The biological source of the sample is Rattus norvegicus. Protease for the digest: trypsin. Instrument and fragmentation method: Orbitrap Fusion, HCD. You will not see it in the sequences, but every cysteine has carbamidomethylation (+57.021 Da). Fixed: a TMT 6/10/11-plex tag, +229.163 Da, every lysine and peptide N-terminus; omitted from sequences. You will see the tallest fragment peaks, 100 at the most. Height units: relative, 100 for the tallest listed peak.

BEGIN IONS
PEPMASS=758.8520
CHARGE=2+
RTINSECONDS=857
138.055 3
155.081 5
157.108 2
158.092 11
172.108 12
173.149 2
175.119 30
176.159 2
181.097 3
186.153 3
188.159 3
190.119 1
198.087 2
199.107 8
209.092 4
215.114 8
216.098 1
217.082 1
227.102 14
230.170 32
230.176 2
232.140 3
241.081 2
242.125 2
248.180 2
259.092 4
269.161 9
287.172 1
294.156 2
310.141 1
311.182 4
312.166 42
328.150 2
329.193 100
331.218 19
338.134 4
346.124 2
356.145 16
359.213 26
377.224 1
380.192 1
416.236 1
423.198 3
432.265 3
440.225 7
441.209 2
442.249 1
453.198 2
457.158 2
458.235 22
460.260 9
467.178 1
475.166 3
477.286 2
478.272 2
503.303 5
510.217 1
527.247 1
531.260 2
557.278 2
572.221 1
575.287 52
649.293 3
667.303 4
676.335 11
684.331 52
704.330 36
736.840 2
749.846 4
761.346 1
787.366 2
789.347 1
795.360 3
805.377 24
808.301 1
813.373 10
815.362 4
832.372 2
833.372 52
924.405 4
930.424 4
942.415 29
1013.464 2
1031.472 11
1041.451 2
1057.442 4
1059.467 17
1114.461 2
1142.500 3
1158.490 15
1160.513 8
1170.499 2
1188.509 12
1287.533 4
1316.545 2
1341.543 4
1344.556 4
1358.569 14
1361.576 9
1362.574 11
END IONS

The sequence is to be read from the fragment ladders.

Since the precursor at m/z 758.8520 has charge 2+, its neutral mass is 1515.689 Da.

y ions: C-terminus first, starting mass water plus a proton (19.018):
y1 175.119: +156.101 = R
y2 232.140: +57.021 = G
y3 329.193: +97.053 = P
y4 458.235: +129.042 = E
y6 684.331: +226.096 = a gap consistent with E + P
y7 813.373: +129.042 = E
y8 942.415: +129.042 = E
y9 1057.442: +115.027 = D
y10 1158.490: +101.048 = T
Delta (MH+ - last y): 358.21 = E with the terminal +229.16

From a start of one proton (1.007), the b ions read from the N-terminal end:
b1 359.213: +358.206 = E with the terminal +229.16
b2 460.260: +101.047 = T
b3 575.287: +115.027 = D
b4 704.330: +129.043 = E
b5 833.372: +129.042 = E
b6 930.424: +97.052 = P
b7 1059.467: +129.043 = E
b8 1188.509: +129.042 = E
Interval from the last b ion to the full peptide (MH+ less H2O): 310.18 = a gap (residues unknown)

We match the spectrum to ETDEEPEEPGR, calculated mass 1515.689 Da.

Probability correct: 99%
Interpreted peaks:
| m/z | ion |
|---|---|
| 155.081 | int(PG) |
| 157.108 | y(1)-18 |
| 158.092 | y(1)-17 |
| 175.119 | y(1) |
| 199.107 | int(EP-28) |
| 209.092 | int(EP-18) |
| 215.114 | y(2)-17 |
| 217.082 | int(TD) |
| 227.102 | int(EP) |
| 230.170 | tag ion |
| 232.140 | y(2) |
| 241.081 | int(EE-18) |
| 259.092 | int(EE) |
| 311.182 | y(3)-18 |
| 312.166 | y(3)-17 |
| 329.193 | y(3) |
| 331.218 | a(1) |
| 338.134 | int(EEP-18) |
| 346.124 | int(TDE) |
| 356.145 | int(EEP) |
| 359.213 | b(1) |
| 432.265 | a(2) |
| 440.225 | y(4)-18 |
| 441.209 | y(4)-17 |
| 442.249 | b(2)-18 |
| 453.198 | int(PEEP) |
| 458.235 | y(4) |
| 460.260 | b(2) |
| 475.166 | int(TDEE) |
| 510.217 | int(PEEPG) |
| 557.278 | b(3)-18 |
| 575.287 | b(3) |
| 667.303 | y(6)-17 |
| 676.335 | a(4) |
| 684.331 | y(6) |
| 704.330 | b(4) |
| 749.846 | p-18^2 |
| 795.360 | y(7)-18 |
| 805.377 | a(5) |
| 813.373 | y(7) |
| 815.362 | b(5)-18 |
| 833.372 | b(5) |
| 924.405 | y(8)-18 |
| 930.424 | b(6) |
| 942.415 | y(8) |
| 1031.472 | a(7) |
| 1041.451 | b(7)-18 |
| 1057.442 | y(9) |
| 1059.467 | b(7) |
| 1158.490 | y(10) |
| 1160.513 | a(8) |
| 1170.499 | b(8)-18 |
| 1188.509 | b(8) |